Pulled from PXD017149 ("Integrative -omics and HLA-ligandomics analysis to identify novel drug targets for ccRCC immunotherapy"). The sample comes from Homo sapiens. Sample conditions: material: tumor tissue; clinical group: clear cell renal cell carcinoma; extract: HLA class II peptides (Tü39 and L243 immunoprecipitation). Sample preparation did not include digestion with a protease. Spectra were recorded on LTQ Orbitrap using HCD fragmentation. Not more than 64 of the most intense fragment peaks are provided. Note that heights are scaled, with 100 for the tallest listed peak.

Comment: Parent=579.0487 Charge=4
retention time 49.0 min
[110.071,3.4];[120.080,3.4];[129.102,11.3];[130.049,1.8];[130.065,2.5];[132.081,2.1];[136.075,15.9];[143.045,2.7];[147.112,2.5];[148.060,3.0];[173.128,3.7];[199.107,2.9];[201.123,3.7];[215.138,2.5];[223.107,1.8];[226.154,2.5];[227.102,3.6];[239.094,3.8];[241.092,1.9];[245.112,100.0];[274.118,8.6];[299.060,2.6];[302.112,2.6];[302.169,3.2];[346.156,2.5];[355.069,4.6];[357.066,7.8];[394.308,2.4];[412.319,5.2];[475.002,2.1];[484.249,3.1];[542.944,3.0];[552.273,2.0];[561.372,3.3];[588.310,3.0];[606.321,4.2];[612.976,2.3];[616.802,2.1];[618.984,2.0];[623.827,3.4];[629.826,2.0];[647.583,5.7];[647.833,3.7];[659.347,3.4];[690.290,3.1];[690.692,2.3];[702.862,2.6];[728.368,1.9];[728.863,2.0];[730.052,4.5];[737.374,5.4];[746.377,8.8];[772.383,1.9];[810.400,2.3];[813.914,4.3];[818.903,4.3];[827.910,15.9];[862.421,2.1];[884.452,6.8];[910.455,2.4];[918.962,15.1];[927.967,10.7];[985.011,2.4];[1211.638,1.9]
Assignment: KPSKQSNNKYAASSYLSLTPE
Estimated probability: 99%
Calculated mass: 2312.1648 Da
Bonds covered: 13 of 20
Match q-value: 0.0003
Observed mass: 2312.166 Da
Order not shown by the fragments: K1-P2, S3-N7, K9-Y10, L16-S17
Interpreted peaks:
* 245.11 = y2
* 827.91 = b15^2+
* 136.08 = imm(Y)
* 918.96 = b17-H2O^2+
* 927.97 = b17^2+
* 746.38 = b14^2+
* 884.45 = b8
* 737.37 = b14-H2O^2+
* 818.90 = b15-H2O^2+
* 201.12 = internal LS
* 173.13 = internal LS-CO
* 227.10 = y2-H2O
* 623.83 = b11^2+
* 659.35 = b12^2+
* 302.17 = internal SLT
* 588.31 = b10^2+
* 148.06 = y1
* 199.11 = internal TP
* 702.86 = b13^2+
* 215.14 = internal LT
* 346.16 = y3
* 226.15 = b2
* 552.27 = b15^3+
* 618.98 = b17^3+
* 772.38 = y14^2+
* 130.05 = y1-H2O